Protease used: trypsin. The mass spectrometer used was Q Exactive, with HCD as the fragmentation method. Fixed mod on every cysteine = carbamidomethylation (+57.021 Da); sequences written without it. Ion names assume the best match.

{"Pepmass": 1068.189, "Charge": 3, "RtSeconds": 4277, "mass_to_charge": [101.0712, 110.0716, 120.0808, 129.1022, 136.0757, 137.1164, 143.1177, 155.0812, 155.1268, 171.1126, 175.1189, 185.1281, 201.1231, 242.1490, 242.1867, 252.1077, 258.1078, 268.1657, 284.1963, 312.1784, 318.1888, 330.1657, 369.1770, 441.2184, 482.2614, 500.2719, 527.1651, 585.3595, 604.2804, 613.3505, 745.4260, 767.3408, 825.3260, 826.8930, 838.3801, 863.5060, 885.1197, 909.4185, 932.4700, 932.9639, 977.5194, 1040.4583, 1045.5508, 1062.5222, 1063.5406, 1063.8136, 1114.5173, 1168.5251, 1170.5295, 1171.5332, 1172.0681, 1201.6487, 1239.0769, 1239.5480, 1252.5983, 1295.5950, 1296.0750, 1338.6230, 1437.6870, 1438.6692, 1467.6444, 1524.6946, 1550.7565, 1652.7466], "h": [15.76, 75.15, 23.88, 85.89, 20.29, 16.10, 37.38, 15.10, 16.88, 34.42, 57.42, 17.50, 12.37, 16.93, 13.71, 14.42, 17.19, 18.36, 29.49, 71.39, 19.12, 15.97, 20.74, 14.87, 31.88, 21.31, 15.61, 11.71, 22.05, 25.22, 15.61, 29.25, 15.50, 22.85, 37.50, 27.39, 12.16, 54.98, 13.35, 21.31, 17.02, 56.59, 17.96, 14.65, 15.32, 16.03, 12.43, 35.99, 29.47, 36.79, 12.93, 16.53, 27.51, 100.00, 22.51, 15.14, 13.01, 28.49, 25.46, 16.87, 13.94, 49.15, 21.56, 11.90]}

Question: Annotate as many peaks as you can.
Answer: imm. Q at 101.0712, imm. H at 110.0716, imm. Y at 136.0757, a2 at 143.1177, b2 at 171.1126, y1 at 175.1189, internal-LS at 201.1231, internal-QL at 242.1490, internal-LK at 242.1867, internal-HN at 252.1077, b3 at 284.1963, y2 at 312.1784, internal-LSE at 330.1657, y3 at 441.2184, b5-H2O at 482.2614, b5 at 500.2719, internal-HNCD at 527.1651, a6 at 585.3595, y4 at 604.2804, b6 at 613.3505, y5 at 767.3408, y14 2+ at 826.8930, y6 at 838.3801, b8 at 863.5060, y7 at 909.4185, b17 2+ at 932.9639, y8 at 1040.4583, precursor-NH3 3+ at 1062.5222, y9 at 1168.5251, y20 2+ at 1170.5295, y21 2+ at 1239.0769, y10 at 1239.5480, b11 at 1252.5983, y22 2+ at 1295.5950, y11 at 1338.6230, b13 at 1437.6870, y12 at 1467.6444, y13 at 1524.6946, b14 at 1550.7565

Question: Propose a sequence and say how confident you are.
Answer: GLLSELLHNCDGQLKGEVAQMAAYYEHR [very high]

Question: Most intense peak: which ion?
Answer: Identity of m/z 1239.5480: y10 - the last 10 residues (AQMAAYYEHR), charge 1+.

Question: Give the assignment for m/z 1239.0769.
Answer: The identity of the m/z 1239.0769 peak is y21 2+: the last 21 residues (HNCDGQLKGEVAQMAAYYEHR), charge 2+.